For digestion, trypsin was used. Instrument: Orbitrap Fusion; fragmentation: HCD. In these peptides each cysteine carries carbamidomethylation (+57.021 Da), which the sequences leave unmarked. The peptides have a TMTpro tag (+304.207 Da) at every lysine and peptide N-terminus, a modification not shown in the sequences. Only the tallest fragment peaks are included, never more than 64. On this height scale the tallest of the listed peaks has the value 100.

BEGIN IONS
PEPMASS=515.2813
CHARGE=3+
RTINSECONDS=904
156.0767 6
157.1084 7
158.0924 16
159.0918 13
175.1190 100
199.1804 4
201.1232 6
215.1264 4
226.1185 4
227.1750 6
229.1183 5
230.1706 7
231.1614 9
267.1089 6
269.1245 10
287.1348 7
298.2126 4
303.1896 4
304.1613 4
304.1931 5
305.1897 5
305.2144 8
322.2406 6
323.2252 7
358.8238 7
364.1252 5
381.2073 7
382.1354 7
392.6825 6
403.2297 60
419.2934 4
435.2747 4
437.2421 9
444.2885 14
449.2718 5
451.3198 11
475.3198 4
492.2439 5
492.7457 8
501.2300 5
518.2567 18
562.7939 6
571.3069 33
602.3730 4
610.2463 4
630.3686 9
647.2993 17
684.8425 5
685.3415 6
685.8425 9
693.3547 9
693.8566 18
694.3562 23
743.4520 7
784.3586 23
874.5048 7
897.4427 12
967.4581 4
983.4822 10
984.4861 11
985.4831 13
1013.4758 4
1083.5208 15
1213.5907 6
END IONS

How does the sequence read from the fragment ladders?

Converting the precursor at m/z 515.2813 (3+) to neutral mass gives 1542.822 Da.

y ions in order from the C-terminus, measured from water plus a proton (19.018):
y1 175.1190: +156.1012 = R
y2 304.1613: +129.0423 = E
y3 403.2297: +99.0684 = V
y4 518.2567: +115.0270 = D
y5 647.2993: +129.0426 = E
y6 784.3586: +137.0593 = H
y7 897.4427: +113.0841 = L/I
y8 1083.5208: +186.0781 = W
Remaining mass between the last y ion and MH+: 460.31 = R with the terminal +304.21

It matches RWIHEDVER, which is 1542.823 Da by calculation. The masses do not tell L from I, so that choice is not read from the ladders.

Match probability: 99%
Fragment matches:
175.1190,y1
304.1613,y2
403.2297,y3
518.2567,y4
647.2993,y5
784.3586,y6
392.6825,y6(2+)
897.4427,y7
1083.5208,y8
231.1614,b1(2+)
449.2718,b4(2+)
571.3069,b6(2+)
157.1084,y1-18
158.0924,y1-17
287.1348,y2-17
501.2300,y4-17
630.3686,b2-17
743.4520,b3-17
562.7939,b6-17(2+)
201.1232,internal VE-28
229.1183,internal VE
267.1089,internal HE
364.1252,internal HED-18
382.1354,internal HED
159.0918,imm. W
305.2144,intact tag